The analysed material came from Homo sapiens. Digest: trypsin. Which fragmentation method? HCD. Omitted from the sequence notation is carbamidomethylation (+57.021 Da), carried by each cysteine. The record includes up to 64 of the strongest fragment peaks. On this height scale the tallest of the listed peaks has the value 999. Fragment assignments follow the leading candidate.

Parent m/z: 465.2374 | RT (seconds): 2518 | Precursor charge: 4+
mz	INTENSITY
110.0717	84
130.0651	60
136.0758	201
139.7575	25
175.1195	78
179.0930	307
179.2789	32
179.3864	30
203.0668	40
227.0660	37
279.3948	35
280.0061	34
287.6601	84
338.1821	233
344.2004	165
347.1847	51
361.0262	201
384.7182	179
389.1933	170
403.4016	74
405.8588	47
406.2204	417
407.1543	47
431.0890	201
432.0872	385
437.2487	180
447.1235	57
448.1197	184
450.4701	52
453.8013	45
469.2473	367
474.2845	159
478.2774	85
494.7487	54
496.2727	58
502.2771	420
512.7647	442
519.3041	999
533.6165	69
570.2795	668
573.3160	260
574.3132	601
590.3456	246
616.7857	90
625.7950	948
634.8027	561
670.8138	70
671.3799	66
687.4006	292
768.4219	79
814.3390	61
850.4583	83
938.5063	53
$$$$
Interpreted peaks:
110.07: imm. H
136.08: imm. Y
175.12: y1
287.66: y4++
338.18: y2
344.20: y5++
389.19: b3-H2O
437.25: y3
469.25: y7++
502.28: b4-H2O
512.76: y8++
573.32: b5-H2O
574.31: y4
625.80: y10-NH3++
687.40: y5
850.46: y6
Match: (ac)-HLNLAENSSYIHVYR
How sure: confident
Intensity explained: 44%
From protein: Protein kinase C and casein kinase substrate in neurons protein 1 (PACSIN1, Q9BY11)
Position in protein: 255-269
Taxon: Homo sapiens
Observed mass: 1856.920 Da